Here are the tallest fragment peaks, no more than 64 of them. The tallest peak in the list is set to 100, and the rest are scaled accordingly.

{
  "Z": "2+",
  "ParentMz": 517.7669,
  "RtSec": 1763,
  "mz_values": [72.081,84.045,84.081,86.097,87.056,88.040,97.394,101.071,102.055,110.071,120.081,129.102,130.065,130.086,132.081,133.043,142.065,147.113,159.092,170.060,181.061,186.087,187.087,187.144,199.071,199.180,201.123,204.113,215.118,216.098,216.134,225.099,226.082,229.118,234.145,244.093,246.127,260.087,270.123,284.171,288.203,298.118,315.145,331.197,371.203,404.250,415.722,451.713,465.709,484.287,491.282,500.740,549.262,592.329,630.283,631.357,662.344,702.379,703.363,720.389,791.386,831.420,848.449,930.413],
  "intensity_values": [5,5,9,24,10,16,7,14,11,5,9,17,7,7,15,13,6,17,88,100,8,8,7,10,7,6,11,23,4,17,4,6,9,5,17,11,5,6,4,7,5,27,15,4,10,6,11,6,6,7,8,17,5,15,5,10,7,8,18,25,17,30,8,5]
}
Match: WQQTSGLSK, almost certain, 99%
Theoretical neutral mass: 1033.5193 Da | Precursor error: -0.0 ppm | Share of listed intensity explained: 45% | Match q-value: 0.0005 | From protein: Uncharacterized protein (PLOB_00040615, A0ABN8PA30) | Residues: 116-124 | Species: Porites lobata | Neutral mass: 1033.519 Da | Peptide ends: one end was not made by the enzyme | Order not shown by the fragments: G6-L7
Labelled peaks:
y1: 147.113
y2: 234.145
y4: 404.250
y5: 491.282
y6: 592.329
y7: 720.389
y8: 848.449
b2: 315.145
y1-H2O: 129.102
y1-NH3: 130.086
y2-H2O: 216.134
y7-H2O: 702.379
y7-NH3: 703.363
y8-NH3: 831.420
y8-H2O^2: 415.722
b2-NH3: 298.118
imm Q-NH3: 84.045
imm K-NH3: 84.081
imm L/I: 86.097
imm Q: 101.071
imm W: 159.092

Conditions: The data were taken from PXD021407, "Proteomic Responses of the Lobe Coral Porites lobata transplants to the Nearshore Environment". Taxon: Porites lobata. Experimental condition: material: coral fragment; extract: host S9 post-mitochondrial protein fraction, tryptic digest. Cleaved with trypsin. Instrument and fragmentation method: Q Exactive, HCD.